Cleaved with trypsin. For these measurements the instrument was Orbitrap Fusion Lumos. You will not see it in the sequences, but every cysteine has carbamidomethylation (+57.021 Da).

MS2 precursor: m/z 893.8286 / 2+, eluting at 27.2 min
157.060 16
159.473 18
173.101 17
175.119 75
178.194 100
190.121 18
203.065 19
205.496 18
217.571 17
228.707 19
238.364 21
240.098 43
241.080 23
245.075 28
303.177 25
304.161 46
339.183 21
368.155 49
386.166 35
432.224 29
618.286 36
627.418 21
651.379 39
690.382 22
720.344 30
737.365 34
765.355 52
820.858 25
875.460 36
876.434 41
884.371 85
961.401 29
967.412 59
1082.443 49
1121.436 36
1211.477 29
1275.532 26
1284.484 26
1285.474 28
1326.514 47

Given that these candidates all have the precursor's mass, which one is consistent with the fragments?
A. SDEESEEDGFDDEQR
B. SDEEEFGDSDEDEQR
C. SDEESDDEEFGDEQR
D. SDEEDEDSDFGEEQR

D (SDEEDEDSDFGEEQR). The b and y ion matches total 5 for A, 5 for B, 5 for C and 10 for D.

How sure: near certain, 99%
Fragment matches: y1 (175.119); y8 (967.412); y6 (765.355); y9 (1082.443); y11 (1326.514); y5 (618.286); y3 (432.224); y10 (1211.477); y2 (303.177); b2 (203.065)